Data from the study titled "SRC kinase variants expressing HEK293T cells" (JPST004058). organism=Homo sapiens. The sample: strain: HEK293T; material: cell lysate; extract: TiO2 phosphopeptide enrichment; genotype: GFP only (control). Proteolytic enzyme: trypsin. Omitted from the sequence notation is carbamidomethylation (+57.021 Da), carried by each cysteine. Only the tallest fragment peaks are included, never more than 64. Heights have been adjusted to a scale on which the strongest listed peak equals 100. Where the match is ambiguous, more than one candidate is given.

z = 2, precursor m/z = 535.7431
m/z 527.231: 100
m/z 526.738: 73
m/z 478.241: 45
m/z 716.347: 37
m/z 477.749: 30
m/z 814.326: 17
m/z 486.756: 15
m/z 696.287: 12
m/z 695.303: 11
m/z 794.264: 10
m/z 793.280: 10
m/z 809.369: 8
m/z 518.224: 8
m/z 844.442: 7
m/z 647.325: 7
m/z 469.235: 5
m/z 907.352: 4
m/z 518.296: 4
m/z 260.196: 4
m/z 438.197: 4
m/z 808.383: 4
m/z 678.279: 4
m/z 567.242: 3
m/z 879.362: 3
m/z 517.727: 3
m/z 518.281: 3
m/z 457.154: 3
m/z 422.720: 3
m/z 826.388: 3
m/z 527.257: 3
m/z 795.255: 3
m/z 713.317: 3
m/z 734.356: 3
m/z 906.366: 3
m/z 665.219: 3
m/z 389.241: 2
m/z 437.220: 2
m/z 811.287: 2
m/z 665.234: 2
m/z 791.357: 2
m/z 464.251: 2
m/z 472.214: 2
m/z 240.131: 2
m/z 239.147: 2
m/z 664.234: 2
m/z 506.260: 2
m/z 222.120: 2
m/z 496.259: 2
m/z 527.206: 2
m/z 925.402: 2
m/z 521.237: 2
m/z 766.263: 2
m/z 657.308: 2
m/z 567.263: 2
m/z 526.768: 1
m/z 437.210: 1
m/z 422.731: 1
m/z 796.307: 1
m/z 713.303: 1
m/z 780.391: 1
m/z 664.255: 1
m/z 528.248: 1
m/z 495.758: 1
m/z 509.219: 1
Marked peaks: 260.196 is y2, 389.241 is y3, 518.281 is y4, 647.325 is y5, 814.326 is y6, 811.287 is b6, 716.347 is y6-H3PO4, 796.307 is y6-H2O, 844.442 is y7-H3PO4, 925.402 is y7-NH3, 422.720 is y7-H3PO4²⁺, 239.147 is b2-H2O, 240.131 is b2-NH3, 664.234 is b5-H2O, 665.219 is b5-NH3, 713.303 is b6-H3PO4, 793.280 is b6-H2O, 794.264 is b6-NH3, 826.388 is b7-H3PO4, 906.366 is b7-H2O, 907.352 is b7-NH3, 486.756 is precursor-H3PO4²⁺, 526.738 is precursor-H2O²⁺, 527.231 is precursor-NH3²⁺
Proposed peptide: QKS[+79.9663]EEELK [0.99]
Bonds covered: 5 of 7; Source protein: Small kinetochore-associated protein (KNSTRN, Q9Y448); Position in protein: 169-176; Measured neutral mass: 1069.472 Da; Residues the ladder does not order: Q1-K2, L7-K8